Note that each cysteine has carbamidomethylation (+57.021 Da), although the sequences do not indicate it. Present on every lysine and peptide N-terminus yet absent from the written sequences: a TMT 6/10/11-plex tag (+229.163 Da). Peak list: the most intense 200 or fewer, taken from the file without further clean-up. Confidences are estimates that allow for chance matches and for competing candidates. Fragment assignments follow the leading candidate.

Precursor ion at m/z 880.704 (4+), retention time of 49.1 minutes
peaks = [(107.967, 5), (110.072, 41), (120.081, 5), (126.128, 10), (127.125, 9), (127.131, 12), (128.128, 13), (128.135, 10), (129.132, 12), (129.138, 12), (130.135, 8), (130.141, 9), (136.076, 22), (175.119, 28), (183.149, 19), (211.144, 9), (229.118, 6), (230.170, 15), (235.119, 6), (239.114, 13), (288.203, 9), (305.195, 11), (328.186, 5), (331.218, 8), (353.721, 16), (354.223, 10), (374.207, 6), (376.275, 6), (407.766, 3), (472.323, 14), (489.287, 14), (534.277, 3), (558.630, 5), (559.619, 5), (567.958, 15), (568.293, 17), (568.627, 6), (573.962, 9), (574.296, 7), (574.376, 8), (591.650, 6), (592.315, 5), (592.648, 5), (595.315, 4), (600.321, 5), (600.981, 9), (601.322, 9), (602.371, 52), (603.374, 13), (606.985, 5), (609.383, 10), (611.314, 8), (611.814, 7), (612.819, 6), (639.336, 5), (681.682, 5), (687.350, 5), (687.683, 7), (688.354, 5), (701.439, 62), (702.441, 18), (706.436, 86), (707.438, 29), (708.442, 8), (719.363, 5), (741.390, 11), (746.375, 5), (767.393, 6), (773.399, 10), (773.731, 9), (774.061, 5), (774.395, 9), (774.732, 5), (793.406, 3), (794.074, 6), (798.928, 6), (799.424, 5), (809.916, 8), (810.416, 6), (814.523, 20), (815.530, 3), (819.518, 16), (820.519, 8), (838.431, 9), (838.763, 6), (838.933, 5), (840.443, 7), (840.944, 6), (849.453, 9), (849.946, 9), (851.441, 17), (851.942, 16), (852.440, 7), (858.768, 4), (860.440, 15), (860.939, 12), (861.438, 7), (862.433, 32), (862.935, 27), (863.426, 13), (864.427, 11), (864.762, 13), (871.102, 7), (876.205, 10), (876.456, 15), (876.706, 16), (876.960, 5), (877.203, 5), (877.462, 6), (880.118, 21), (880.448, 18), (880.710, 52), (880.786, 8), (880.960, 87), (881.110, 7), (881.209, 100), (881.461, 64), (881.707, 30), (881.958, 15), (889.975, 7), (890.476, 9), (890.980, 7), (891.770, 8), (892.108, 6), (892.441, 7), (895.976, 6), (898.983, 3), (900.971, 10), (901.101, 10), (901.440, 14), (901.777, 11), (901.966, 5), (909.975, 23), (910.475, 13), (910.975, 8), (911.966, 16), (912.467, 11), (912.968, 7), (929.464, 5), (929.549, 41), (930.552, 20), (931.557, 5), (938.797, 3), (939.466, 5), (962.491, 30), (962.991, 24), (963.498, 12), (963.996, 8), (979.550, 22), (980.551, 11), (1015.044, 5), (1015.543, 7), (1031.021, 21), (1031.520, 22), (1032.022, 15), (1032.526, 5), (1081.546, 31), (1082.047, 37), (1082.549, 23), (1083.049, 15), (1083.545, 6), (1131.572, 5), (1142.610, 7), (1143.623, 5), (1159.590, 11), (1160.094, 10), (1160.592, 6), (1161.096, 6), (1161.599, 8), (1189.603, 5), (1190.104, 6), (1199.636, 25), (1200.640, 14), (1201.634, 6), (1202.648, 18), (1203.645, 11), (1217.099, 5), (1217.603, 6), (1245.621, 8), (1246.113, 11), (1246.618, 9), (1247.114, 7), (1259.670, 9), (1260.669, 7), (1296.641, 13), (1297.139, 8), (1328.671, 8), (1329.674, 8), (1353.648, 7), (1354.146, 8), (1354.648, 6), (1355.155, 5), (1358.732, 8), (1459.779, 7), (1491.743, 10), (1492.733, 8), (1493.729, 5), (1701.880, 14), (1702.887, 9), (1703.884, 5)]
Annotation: nothing assigned
Candidates: not identified

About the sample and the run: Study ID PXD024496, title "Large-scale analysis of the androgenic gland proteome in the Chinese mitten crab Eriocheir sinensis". organism=Eriocheir sinensis. The sample: material: androgenic gland. Digest: trypsin. Spectra were recorded on Q Exactive HF using HCD fragmentation.